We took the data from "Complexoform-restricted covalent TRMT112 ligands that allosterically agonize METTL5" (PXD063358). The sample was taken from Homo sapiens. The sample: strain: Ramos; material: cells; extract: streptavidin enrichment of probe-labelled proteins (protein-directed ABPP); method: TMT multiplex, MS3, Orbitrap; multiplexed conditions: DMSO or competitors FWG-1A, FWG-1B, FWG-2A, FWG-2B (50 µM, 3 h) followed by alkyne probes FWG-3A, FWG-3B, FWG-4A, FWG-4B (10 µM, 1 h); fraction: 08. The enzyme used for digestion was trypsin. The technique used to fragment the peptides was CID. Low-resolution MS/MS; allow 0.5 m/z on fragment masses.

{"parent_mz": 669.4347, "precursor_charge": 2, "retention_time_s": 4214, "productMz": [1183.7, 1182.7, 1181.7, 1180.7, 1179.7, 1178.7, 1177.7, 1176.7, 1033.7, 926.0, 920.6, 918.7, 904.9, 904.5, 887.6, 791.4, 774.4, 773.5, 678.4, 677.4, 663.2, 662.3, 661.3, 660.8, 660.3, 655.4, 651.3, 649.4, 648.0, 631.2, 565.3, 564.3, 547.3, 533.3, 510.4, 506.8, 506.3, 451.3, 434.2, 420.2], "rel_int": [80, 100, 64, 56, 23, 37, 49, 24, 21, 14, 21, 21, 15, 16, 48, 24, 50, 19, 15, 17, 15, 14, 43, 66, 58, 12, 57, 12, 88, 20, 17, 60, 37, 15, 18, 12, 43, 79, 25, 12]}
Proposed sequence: (+304.21)-DLAGLLK(+304.21)
Confidence in the match: 0.45
Not ruled out: (+304.21)-DIAGLLK(+304.21) (prob. 0.45)
Precursor neutral mass: 1336.855 Da
Peak assignments (best match): 420.2 b1 | 434.2 y1-NH3 | 451.3 y1 | 533.3 b2 | 564.3 y2 | 565.3 y2 M+1 | 660.3 precursor-H2O(2+) | 677.4 y3 | 774.4 b5 | 887.6 b6 | 918.7 y6